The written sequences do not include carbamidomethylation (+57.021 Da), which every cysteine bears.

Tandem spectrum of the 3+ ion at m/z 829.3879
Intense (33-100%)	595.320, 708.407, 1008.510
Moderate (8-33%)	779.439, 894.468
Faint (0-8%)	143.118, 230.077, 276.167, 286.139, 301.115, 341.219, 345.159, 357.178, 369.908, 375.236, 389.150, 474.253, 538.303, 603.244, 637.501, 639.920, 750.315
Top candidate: AVDAMDFINDATDVNDALGYVTR (confidence 99%)
Mods: none | Elemental formula: C106H164N28O39S | Calculated monoisotopic mass: 2485.1431 Da | Intensity explained: 94% | Bond coverage: 12 of 22 | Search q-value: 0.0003 | Protein: Collagen alpha-1(VI) chain (COL6A1, P12109) | Position in protein: 903-925
What each peak is: 276.17 -> y2, 375.24 -> y3, 538.30 -> y4, 595.32 -> y5, 708.41 -> y6, 779.44 -> y7, 894.47 -> y8, 1008.51 -> y9, 286.14 -> b3, 357.18 -> b4, 603.24 -> b6, 750.32 -> b7, 143.12 -> a2, 230.08 -> internal ND, 301.12 -> internal NDA

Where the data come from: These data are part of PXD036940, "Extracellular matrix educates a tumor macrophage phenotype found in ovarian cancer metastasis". The sample was taken from Homo sapiens. Sample details: clinical group: ovarian cancer metastasis; extract: ECM enrichment, urea solubilization, trypsin digest. Cleaved with trypsin. Instrument | Q Exactive.